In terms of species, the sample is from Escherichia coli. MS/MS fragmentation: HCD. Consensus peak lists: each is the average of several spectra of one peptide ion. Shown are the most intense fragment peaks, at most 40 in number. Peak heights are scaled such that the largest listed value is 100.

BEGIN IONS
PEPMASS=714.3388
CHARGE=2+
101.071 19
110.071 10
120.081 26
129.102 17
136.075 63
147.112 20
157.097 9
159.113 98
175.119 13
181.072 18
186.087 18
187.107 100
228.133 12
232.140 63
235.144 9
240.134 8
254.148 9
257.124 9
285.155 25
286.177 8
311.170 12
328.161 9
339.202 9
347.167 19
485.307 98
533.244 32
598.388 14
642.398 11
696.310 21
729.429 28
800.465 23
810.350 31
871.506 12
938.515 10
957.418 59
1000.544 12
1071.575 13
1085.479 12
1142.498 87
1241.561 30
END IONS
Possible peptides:
1. SVVGQFNYWDGR - 0.99
Formula: C65H90N18O19 | Cleavages seen: 10 of 11
Annotated peaks:
187.11,b2
159.11,a2
1142.50,y9
232.14,y2
136.08,Imm-Y
957.42,y7
533.24,y4
810.35,y6
1241.56,y10
120.08,Imm-F
285.16,internal VGQ
696.31,y5
347.17,y3
101.07,Imm-Q
186.09,internal GQ
129.10,internal VG-CO
175.12,y1
1085.48,y8
157.10,internal VG
286.18,b3